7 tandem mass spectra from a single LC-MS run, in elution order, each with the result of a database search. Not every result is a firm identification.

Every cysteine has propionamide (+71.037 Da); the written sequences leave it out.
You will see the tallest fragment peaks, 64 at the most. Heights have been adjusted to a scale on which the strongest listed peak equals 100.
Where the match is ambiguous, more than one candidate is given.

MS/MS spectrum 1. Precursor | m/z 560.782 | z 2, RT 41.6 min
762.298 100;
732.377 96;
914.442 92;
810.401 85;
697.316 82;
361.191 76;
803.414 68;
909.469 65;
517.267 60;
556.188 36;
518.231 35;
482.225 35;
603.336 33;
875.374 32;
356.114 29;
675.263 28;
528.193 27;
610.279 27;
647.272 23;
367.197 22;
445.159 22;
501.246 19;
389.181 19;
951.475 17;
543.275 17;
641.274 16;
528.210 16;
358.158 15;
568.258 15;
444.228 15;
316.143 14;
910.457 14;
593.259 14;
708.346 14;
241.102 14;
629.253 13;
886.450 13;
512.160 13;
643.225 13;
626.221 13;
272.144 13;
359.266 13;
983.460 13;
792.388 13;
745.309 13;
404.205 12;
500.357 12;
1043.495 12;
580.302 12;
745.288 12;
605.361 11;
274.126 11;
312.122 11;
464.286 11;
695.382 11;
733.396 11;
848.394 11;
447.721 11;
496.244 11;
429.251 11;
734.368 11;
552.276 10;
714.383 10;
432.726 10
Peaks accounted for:
y3 +IVK: 359.266
y5 +ED: 603.336
y6 +E: 732.377
y7 +A: 803.414
y8 +T[Dehydrated]: 886.450
y9^2+ +F: 517.267
b4: 389.181
b5 +E: 518.231
b6 +E: 647.272
b7 +D: 762.298
b8 +I: 875.374
b6-18: 629.253
p-17^2+: 552.276
internal-AEED: 445.159
Rank 1: SFT[Dehydrated]AEEDIVK (fairly confident); alternatively S[Dehydrated]FTAEEDIVK (doubtful)
Theoretical neutral mass: 1119.5448 Da
Cleavages seen: 8 of 9
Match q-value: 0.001

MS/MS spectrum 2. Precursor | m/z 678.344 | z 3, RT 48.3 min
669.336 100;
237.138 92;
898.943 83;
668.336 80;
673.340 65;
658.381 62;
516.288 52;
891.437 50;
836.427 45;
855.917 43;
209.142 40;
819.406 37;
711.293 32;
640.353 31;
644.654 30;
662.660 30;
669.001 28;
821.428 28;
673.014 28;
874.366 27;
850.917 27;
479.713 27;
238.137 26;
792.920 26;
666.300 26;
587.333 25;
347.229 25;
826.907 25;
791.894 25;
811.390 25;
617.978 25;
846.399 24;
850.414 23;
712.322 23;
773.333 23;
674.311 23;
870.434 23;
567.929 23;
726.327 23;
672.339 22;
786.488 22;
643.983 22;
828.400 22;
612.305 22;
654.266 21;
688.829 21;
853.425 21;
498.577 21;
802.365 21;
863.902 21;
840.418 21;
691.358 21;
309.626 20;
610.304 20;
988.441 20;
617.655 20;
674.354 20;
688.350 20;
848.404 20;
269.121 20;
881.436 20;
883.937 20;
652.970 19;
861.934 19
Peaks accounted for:
y3 +LSK: 347.229
y6 +PVD[Cation:Fe]: 711.293
y16^2+: 850.414
y17^2+ +P: 898.943
b2 +HV: 237.138
b8: 691.358
b9 +Q: 819.406
b11^2+ +IV: 516.288
b8-18: 673.340
b17-18^2+: 891.437
a2: 209.142
p-18^3+: 672.339
y16^2+ M+1: 850.917
Rank 1: HVPGGGSVQIVYKPVDLSK, carrying an iron(III) ion in place of three protons (+52.911 Da) at an undetermined site (tentative)

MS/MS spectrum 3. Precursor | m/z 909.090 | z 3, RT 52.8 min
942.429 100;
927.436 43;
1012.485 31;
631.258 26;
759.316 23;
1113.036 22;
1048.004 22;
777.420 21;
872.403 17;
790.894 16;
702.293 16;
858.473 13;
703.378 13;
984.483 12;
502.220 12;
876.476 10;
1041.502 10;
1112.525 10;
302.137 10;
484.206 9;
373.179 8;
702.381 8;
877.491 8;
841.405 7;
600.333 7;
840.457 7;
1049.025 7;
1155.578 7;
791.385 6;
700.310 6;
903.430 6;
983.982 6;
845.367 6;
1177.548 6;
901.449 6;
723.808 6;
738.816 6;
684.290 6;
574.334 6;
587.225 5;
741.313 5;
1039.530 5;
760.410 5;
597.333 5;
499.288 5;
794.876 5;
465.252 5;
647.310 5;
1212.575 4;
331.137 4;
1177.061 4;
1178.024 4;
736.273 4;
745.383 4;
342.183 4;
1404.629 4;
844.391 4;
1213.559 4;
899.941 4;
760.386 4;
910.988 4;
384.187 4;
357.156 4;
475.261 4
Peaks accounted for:
y4: 475.261
y5 +V: 574.334
y10: 1039.530
y15^2+: 790.894
y16^2+ +T: 841.405
y18^2+ +GD: 927.436
y19^2+ +I: 983.982
y20^2+ +G: 1012.485
y21^2+ +A: 1048.004
y22^2+ +E: 1112.525
y23^2+ +E: 1177.061
y24^2+ +A: 1212.575
b3 +TAE: 302.137
b4 +A: 373.179
b5 +E: 502.220
b6 +E: 631.258
b7 +A: 702.293
b8 +G: 759.316
b9 +I: 872.403
b5-18: 484.206
b7-18: 684.290
b8-18: 741.313
p-17^3+: 903.430
y19^2+ M+1: 984.483
y22^2+ M+1: 1113.036
Rank 1: TAEAEEAGIGDTPSLEDEAAGHVTQAR (fairly confident)
Theoretical neutral mass: 2724.2475 Da
Cleavages seen: 12 of 26
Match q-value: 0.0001

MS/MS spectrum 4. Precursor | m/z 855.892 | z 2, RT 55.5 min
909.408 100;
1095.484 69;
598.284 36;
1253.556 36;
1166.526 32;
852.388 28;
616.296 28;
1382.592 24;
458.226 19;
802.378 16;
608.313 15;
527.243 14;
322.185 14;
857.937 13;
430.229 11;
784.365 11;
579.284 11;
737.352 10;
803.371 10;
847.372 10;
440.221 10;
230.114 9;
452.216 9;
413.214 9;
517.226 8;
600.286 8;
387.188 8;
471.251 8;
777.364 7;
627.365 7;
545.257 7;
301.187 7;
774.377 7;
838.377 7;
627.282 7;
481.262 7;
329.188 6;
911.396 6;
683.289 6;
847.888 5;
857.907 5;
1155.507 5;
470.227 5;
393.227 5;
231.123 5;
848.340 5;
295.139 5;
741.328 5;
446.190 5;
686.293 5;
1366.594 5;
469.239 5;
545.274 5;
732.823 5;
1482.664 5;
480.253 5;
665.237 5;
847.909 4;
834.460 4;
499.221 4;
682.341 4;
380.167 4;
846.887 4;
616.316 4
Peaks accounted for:
y2 +FR: 322.185
y3 +A: 393.227
y4 +S: 480.253
y5 +Q: 608.313
y6 +E: 737.352
y7 +D: 852.388
y8 +G: 909.408
y9 +W: 1095.484
y10 +A: 1166.526
y11 +S: 1253.556
y11^2+: 627.282
y12 +E: 1382.592
y13^2+ +V: 741.328
b3 +GTA: 230.114
b4 +V: 329.188
b5 +E: 458.226
b6 +S: 545.257
b7 +A: 616.296
b8 +W: 802.378
y12-17^2+: 683.289
y13-17^2+: 732.823
b5-18: 440.221
b6-18: 527.243
b7-18: 598.284
b8-18: 784.365
a4: 301.187
a5: 430.229
a8: 774.377
p-18^2+: 846.887
p-17^2+: 847.372
internal-AVES: 387.188
Rank 1: GTAVESAWGDEQSAFR (confident)
Theoretical neutral mass: 1709.7645 Da
Cleavages seen: 12 of 15
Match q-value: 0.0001

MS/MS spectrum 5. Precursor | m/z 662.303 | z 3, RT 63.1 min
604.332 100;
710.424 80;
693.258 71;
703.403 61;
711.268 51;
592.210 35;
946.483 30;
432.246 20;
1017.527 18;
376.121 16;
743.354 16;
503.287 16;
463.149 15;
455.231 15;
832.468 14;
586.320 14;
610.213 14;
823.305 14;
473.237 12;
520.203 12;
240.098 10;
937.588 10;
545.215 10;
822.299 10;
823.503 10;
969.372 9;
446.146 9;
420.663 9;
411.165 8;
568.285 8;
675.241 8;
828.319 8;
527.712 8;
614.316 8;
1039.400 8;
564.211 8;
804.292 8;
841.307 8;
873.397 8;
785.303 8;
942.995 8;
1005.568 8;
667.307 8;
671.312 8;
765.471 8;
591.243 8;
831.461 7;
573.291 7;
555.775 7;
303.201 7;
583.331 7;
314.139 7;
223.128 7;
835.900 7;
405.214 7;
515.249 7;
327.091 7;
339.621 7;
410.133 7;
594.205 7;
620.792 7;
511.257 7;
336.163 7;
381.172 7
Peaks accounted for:
y3 +VGK: 303.201
y4 +E: 432.246
y5 +A: 503.287
y6 +T: 604.332
y7 +V: 703.403
y8 +Q: 831.461
y9 +D: 946.483
y10 +A: 1017.527
y11^2+ +Q: 573.291
b3 +[Formyl]-MTD: 376.121
b4 +S: 463.149
b5 +F: 610.213
b6 +T: 711.268
b9 +EQA: 1039.400
y6-18: 586.320
b5-18: 592.210
b6-18: 693.258
b7-18: 822.299
Rank 1: [Formyl]-MTDSFTEQADQVTAEVGK (leaning)

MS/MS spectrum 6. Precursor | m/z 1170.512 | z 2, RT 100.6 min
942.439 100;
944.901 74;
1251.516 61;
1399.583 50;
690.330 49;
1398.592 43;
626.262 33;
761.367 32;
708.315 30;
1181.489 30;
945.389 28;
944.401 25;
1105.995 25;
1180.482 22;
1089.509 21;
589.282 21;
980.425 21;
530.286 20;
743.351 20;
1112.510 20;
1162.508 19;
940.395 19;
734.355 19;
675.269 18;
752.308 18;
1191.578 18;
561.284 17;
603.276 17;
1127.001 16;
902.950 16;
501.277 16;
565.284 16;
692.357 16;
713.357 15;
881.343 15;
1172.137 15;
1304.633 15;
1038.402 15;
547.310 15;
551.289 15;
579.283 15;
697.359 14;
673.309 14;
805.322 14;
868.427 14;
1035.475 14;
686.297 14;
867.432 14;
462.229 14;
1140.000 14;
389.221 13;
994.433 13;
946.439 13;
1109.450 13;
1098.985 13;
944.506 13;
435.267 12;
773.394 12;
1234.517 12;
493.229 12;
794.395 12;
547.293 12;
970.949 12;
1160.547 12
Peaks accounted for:
y8: 942.439
y9 +F: 1089.509
y10 +A: 1160.547
b6: 675.269
b9 +FSE: 1038.402
b10 +A: 1109.450
b11 +A: 1180.482
b12 +A: 1251.516
b13 +F: 1398.592
internal-PMNFV: 589.282
internal-PMNFVT: 690.330
b11 M+1: 1181.489
b13 M+1: 1399.583
Rank 1: IPDDM[Oxidation]SFSEAAAFPMNFVTAY (leaning); alternatively IP[Oxidation]DDMSFSEAAAFPMNFVTAY (doubtful)

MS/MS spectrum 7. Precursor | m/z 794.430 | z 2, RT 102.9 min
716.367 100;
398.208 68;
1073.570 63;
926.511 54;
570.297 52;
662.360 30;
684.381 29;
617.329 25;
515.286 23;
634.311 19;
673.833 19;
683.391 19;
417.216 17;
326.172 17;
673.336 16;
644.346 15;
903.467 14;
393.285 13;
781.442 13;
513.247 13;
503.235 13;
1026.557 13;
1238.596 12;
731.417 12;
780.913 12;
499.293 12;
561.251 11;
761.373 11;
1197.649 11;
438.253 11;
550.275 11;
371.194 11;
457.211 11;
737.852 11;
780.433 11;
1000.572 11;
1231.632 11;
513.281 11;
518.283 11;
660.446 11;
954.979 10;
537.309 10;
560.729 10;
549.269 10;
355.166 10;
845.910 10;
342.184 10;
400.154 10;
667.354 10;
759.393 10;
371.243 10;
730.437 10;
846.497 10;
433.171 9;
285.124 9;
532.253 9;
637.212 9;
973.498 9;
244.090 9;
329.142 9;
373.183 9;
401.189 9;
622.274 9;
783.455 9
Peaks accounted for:
y6: 716.367
y8 +PL: 926.511
y9 +F: 1073.570
b5: 515.286
b6 +F: 662.360
b7 +P: 759.393
b11: 1197.649
b3-18: 285.124
b4-18: 398.208
b6-18: 644.346
internal-PID: 326.172
internal-PIDM: 457.211
internal-PIDML: 570.297
internal-PLPIDM: 667.354
Rank 1: NSTIVFPLPIDMLQ (fairly confident)
Theoretical neutral mass: 1586.8378 Da
Cleavages seen: 5 of 13
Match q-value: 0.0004

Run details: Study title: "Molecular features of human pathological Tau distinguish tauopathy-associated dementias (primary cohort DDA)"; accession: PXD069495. Species sampled: Homo sapiens. Experimental condition: material: cerebral cortex; clinical group: Alzheimer disease; extract: sarkosyl-insoluble fraction. Protease for the digest: trypsin. The spectra were recorded on timsTOF Pro.